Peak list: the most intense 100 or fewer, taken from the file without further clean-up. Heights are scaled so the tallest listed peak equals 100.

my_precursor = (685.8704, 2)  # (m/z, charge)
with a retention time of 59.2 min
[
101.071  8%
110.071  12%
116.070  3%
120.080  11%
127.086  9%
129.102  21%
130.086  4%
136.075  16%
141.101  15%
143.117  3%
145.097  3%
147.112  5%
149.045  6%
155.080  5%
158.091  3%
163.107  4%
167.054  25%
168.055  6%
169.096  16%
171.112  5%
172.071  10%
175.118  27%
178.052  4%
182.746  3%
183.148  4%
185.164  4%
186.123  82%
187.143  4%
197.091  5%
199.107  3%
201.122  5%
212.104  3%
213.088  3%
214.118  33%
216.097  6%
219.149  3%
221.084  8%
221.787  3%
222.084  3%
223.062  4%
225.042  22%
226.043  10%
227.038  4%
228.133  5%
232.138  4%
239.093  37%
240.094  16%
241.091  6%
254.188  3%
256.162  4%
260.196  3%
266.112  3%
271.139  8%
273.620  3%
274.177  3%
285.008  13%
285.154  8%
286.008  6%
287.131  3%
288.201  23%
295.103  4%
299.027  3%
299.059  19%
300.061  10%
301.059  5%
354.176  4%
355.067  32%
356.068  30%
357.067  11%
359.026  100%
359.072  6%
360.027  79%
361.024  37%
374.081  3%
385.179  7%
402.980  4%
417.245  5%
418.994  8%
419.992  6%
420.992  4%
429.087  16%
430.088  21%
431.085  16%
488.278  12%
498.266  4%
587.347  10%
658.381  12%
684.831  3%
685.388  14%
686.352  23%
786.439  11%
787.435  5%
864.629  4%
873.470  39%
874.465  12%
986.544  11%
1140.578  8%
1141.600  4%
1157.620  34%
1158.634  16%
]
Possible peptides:
#1 NVGNLSQAVAEIR, secure, 99%
PTMs: none; Intensity explained: 29%; Cleavages seen: 11 of 12
Identified fragments: 101.071 Imm-Q, 158.091 y1-NH3, 175.118 y1, 186.123 a2, 197.091 b2-NH3, 214.118 b2, 271.139 b3, 285.154 internal-GNL, 287.131 internal-SQA, 288.201 y2, 385.179 b4, 417.245 y3, 488.278 y4, 498.266 b5, 587.347 y5, 658.381 y6, 786.439 y7, 787.435 y7 M+1, 873.470 y8, 986.544 y9, 1140.578 y11-NH3, 1157.620 y11

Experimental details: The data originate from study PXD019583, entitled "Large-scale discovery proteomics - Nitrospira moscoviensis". The sample is from Nitrospira moscoviensis. Sample details: run type: fraction series; strain: M-1; genome: NZ_CP011801.1; material: cells; medium: NOB mineral salts medium with nitrite; setting: membrane bioreactor, steady state; extract: soluble protein fraction, high pH reversed-phase fractionated; fraction: high pH fraction 4. Digestion protease: trypsin. Spectrometer: Q Exactive.